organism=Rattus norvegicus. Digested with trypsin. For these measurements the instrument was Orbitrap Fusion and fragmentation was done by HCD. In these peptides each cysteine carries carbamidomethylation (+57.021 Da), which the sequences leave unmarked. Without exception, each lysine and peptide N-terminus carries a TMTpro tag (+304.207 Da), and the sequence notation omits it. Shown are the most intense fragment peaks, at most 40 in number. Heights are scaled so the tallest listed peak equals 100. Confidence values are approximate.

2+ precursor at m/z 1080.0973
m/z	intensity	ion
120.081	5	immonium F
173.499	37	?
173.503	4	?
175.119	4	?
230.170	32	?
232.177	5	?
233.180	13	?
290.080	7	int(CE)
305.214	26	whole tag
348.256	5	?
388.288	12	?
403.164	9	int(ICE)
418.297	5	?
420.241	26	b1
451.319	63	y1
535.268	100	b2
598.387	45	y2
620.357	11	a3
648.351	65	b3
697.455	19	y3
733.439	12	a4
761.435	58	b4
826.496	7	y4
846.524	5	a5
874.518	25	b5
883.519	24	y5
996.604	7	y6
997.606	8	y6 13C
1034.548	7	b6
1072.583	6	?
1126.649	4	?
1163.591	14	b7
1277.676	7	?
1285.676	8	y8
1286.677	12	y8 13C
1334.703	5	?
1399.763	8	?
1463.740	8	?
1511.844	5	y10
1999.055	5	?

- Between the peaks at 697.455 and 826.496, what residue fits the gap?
  The two peaks differ by 129.041; this matches glutamate (E), residue mass 129.043.

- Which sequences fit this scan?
  #1 DDIIICEIGEVFK - 99%